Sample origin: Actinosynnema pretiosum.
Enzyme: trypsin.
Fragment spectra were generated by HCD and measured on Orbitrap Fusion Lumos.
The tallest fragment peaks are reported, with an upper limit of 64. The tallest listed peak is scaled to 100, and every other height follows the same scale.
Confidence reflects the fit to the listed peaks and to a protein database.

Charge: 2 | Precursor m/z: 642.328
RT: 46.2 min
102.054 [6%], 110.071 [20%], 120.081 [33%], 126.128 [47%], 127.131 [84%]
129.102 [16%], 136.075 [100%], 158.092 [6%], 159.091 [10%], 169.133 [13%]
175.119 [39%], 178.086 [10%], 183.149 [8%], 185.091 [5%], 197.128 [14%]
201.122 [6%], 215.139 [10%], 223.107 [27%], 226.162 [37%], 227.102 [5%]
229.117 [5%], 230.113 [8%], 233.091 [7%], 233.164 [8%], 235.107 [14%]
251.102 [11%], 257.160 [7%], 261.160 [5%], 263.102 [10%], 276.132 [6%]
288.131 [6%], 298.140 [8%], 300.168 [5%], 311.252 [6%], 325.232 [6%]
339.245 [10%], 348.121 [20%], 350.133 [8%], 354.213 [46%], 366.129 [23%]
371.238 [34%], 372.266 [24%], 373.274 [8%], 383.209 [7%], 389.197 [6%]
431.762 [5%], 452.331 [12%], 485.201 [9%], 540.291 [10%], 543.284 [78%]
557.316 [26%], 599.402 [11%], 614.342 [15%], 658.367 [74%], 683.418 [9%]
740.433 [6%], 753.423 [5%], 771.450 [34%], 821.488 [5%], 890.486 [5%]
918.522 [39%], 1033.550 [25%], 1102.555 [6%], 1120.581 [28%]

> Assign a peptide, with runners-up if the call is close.
YSDFITWPVR
Est. probability: 0.90

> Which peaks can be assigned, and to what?
m/z 120.081: imm. F
m/z 136.075: imm. Y
m/z 158.092: y1-NH3
m/z 159.091: imm. W
m/z 169.133: int. PV-CO
m/z 175.119: y1
m/z 197.128: int. PV
m/z 215.139: int. IT
m/z 223.107: a2
m/z 233.091: b2-H2O
m/z 233.164: int. FI-CO
m/z 235.107: int. DF-CO
m/z 251.102: b2
m/z 257.160: y2-NH3
m/z 261.160: int. FI
m/z 263.102: int. DF
m/z 348.121: b3-H2O
m/z 350.133: int. SDF
m/z 354.213: y3-NH3
m/z 366.129: b3
m/z 371.238: y3
m/z 383.209: int. WPV
m/z 540.291: y4-NH3
m/z 557.316: y4
m/z 658.367: y5
m/z 771.450: y6
m/z 918.522: y7
m/z 1033.550: y8
m/z 1102.555: y9-H2O
m/z 1120.581: y9

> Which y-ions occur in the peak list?
y1, y3, y4, y5, y6, y7, y8 and y9.